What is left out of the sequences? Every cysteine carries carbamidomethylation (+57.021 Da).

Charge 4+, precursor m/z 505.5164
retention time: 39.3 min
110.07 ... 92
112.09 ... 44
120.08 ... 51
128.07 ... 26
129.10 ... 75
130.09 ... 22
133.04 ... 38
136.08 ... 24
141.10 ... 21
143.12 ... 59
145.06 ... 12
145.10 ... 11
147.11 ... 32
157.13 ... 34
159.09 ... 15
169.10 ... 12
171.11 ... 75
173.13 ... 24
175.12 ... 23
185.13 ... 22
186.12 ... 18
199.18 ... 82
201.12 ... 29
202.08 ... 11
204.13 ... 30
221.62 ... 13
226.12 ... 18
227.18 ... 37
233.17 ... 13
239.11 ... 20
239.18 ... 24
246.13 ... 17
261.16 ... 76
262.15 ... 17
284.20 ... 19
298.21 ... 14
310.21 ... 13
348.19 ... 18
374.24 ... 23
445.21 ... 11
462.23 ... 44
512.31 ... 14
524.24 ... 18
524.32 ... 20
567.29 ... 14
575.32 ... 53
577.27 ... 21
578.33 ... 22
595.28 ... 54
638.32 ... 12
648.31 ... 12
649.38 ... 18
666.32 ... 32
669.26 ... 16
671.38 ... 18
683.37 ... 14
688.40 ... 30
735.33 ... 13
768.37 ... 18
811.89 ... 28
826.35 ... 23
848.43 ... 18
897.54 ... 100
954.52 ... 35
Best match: VALLSGGGSGHEPAHAGFIGKG
Posterior probability: 90%
Theoretical neutral mass: 2018.0334 Da; Error: +1.5 ppm; Matched intensity: 31%; Bond coverage: 9 of 21; Source protein: Triokinase/FMN cyclase (TKFC, Q3LXA3); Residues: 49-70; Organism: Homo sapiens; Observed mass: 2018.036 Da; Residues whose order the peaks leave open: V1-A2, G6-E12, P13-A16, G17-F18, K21-G22
Fragment assignments:
- 110.07: immonium H
- 120.08: immonium F
- 143.12: a2
- 171.11: b2
- 186.12: y2-H2O
- 202.08: internal SGG
- 204.13: y2
- 261.16: y3
- 284.20: b3
- 298.21: internal ALL
- 374.24: y4
- 578.33: y6
- 768.37: y17++
- 811.89: y18++
- 954.52: y10
Likely also present: HTLDGAACLLNSNK, 3+, precursor 505.25. Ions: y1 147.11, b2 239.11, y3 348.19, y4 462.23, b5 524.24, y5 575.32, b6 595.28, b7 666.32, y6 688.40, b8 826.35, y7 848.43

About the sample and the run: The biological source of the sample is Homo sapiens. The sample: material: liver tissue; method: LC-MS/MS, Q Exactive HF. Precursors were fragmented using HCD.